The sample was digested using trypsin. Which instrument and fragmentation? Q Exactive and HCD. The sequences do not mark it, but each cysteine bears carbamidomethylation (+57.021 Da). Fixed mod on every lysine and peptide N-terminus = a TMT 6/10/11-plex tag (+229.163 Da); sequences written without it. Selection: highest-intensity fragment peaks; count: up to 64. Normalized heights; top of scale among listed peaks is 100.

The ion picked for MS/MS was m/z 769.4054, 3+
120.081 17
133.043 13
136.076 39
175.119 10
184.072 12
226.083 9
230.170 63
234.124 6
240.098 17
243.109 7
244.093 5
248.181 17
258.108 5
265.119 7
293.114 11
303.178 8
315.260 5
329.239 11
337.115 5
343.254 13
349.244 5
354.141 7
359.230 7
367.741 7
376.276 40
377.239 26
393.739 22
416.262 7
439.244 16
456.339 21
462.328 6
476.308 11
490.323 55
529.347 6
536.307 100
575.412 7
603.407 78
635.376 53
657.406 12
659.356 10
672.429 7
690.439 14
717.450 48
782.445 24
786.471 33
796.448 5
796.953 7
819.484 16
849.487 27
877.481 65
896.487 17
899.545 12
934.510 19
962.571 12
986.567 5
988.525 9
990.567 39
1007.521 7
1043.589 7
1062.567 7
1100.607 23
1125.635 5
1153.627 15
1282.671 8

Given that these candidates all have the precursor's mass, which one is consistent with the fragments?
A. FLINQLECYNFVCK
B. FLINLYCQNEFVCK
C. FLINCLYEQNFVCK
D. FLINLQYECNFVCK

C, i.e. FLINCLYEQNFVCK.

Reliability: near certain
What each peak is:
120.081,Imm-F
133.043,Imm-C(cam)
136.076,Imm-Y
230.170,tag ion
240.098,internal EQ-H2O
243.109,internal QN
258.108,internal EQ
265.119,internal YE-CO
293.114,internal YE
349.244,a1
376.276,y1
377.239,b1
462.328,a2
490.323,b2
536.307,y2
575.412,a3
603.407,b3
635.376,y3
717.450,b4
782.445,y4
849.487,a5
877.481,b5
896.487,y5
962.571,a6
990.567,b6
1007.521,y6-NH3
1125.635,a7
1153.627,b7
1282.671,b8